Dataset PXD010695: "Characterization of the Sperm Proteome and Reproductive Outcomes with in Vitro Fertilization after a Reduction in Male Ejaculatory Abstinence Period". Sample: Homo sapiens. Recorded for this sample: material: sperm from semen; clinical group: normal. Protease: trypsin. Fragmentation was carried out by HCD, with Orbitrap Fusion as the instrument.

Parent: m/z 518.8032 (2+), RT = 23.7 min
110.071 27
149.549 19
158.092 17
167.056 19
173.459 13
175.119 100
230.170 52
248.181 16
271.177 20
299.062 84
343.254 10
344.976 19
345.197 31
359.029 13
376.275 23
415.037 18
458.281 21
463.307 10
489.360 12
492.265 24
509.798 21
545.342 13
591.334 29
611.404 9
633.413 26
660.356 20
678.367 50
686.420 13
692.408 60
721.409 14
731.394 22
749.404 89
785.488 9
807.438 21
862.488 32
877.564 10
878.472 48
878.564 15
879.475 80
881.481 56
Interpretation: (tmt)-DFVSALR
Posterior probability: 99%
Modified residues: a TMT 6/10/11-plex tag on the N-terminus | Calculated monoisotopic mass: 1035.5916 Da | Error: +0.3 ppm | Bond coverage: 6 of 6 | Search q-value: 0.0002 | Source protein: Brefeldin A-inhibited guanine nucleotide-exchange protein 1 (ARFGEF1, Q9Y6D6) | Species: Homo sapiens | Neutral mass: 1035.592 Da | Order not shown by the fragments: none
Ion assignments:
- y(1)-NH3, 158.09
- y(1), 175.12
- cleaved tag, 230.17
- y(2)-NH3, 271.18
- b(1), 345.20
- b(2), 492.27
- precursor-H2O++, 509.80
- y(5), 545.34
- b(3), 591.33
- b(4)-H2O, 660.36
- b(4), 678.37
- y(6), 692.41
- a(5), 721.41
- b(5)-H2O, 731.39
- b(5), 749.40
- b(6), 862.49